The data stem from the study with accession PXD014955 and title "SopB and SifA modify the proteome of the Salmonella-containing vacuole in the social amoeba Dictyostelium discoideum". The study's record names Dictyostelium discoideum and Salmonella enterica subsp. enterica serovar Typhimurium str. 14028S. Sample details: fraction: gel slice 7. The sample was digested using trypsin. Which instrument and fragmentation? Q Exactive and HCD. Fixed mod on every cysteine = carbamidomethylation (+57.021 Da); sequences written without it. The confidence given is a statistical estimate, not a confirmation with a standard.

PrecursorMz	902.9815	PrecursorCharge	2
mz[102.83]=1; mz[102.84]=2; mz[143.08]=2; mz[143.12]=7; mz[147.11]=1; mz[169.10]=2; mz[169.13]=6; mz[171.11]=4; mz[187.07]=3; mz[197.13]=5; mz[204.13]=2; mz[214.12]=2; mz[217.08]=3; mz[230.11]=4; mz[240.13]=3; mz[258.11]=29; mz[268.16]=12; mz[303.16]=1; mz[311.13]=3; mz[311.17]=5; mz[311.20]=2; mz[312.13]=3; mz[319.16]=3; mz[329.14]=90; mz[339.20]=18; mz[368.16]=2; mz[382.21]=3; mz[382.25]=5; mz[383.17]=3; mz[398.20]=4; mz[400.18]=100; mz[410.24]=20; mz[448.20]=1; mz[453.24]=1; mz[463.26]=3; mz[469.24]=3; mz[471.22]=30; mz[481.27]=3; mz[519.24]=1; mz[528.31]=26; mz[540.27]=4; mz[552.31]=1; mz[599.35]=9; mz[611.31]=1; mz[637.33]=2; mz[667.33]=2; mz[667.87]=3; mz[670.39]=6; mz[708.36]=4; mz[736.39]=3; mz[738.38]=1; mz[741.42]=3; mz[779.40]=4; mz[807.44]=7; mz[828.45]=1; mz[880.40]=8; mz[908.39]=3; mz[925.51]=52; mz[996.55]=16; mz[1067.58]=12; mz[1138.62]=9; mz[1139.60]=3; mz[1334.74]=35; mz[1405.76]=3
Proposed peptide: [Formyl]-SAAAAAPVAAAPSAAAPAAAAK, probability 90%
PTMs: formylation on the N-terminus | Theoretical neutral mass: 1803.9479 Da | Share of listed intensity explained: 87% | Bond coverage: 15 of 21 | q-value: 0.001 | Protein: Large ribosomal subunit protein uL10 (rplp0, P22685) | Observed mass: 1803.948 Da | Order not shown by the fragments: S1-A2, P7-V8, P17-A21
Fragment assignments: 143.08 int(AA), 143.12 int(VA-CO), 147.11 y1, 169.10 int(AP), 169.13 int(PV-CO), 171.11 int(VA), 187.07 b2, 197.13 int(PV), 214.12 int(AAA), 230.11 a3, 240.13 int(AAP), 258.11 b3, 268.16 int(APV), 311.13 b4-H2O, 311.17 int(AAAP), 329.14 b4, 339.20 int(AAPV), 382.21 int(PAAAA), 398.20 int(PSAAA), 400.18 b5, 410.24 int(PVAAA), 463.26 y11++, 471.22 b6, 528.31 y6, 599.35 y7, 667.87 y16++, 670.39 y8, 738.38 b9, 741.42 y9, 828.45 y10, 925.51 y11, 996.55 y12, 1067.58 y13, 1138.62 y14, 1334.74 y16